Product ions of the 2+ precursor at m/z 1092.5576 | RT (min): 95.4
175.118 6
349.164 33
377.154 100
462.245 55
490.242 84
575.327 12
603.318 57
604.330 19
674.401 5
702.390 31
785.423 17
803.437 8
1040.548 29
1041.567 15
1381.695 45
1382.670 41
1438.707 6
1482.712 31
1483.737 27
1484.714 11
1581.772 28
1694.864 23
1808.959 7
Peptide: [-17.0265]-QGAHIIVTPEDGIYGVQFTR
Certainty: probable
Mods: cyclisation to pyroglutamate on the N-terminus; Theoretical neutral mass: 2183.1011 Da; Precursor error: -0.2 ppm; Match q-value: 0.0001; Precursor neutral mass: 2183.101 Da; Order not fixed by the main ion series: Q1-H4, P9-D11, G12-T19
Assignments: y1 175.118, y9 1040.548, y13 1482.712, y14 1581.772, y15 1694.864, b4 377.154, b5 490.242, b6 603.318, b7 702.390, b8 803.437, b8-18 785.423, a5 462.245, a6 575.327

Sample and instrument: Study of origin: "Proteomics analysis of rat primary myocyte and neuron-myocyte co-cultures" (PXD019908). Source species: Rattus norvegicus. Enzymatic digestion was performed using trypsin. These spectra were measured on Q Exactive.